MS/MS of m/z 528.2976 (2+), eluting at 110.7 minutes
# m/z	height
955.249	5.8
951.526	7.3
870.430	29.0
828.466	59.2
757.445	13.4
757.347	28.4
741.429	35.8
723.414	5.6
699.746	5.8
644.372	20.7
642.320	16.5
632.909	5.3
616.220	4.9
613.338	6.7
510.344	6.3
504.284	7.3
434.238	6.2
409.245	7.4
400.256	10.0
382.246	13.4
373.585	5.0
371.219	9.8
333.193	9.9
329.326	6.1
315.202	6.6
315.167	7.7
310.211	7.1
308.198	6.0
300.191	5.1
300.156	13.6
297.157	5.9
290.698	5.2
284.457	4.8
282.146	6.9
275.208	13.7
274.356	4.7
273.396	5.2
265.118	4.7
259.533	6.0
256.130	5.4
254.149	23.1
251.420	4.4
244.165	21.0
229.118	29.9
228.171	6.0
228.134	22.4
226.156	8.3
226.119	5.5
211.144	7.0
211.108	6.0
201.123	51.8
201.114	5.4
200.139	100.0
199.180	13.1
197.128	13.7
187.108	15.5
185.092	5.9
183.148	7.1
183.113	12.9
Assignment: NISPPLTWK
Conf.: 0.99
Chemical formula: C50H78N12O13
Cleavages seen: 5 of 8
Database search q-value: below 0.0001
From protein: YbhB/YbcL family Raf kinase inhibitor-like protein (CT0600, Q8KET2)
Residues: 58-66
Protein's organism: Chlorobaculum tepidum
Peak labels:
200.14 → a2
211.11 → b2-NH3
228.13 → b2
282.15 → int SPP
297.16 → b3-H2O
308.20 → int PPL
315.17 → b3
333.19 → y2
371.22 → y6 2+
409.25 → int PPLT
434.24 → y3
644.37 → y5
723.41 → b7
741.43 → y6
828.47 → y7

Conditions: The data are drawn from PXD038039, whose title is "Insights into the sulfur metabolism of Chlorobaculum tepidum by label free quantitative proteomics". Sample organism: Chlorobaculum tepidum TLS. Sample conditions: material: whole cell lysate; time: 40 hours post incubation. Digest: trypsin. Fragmentation was done with HCD.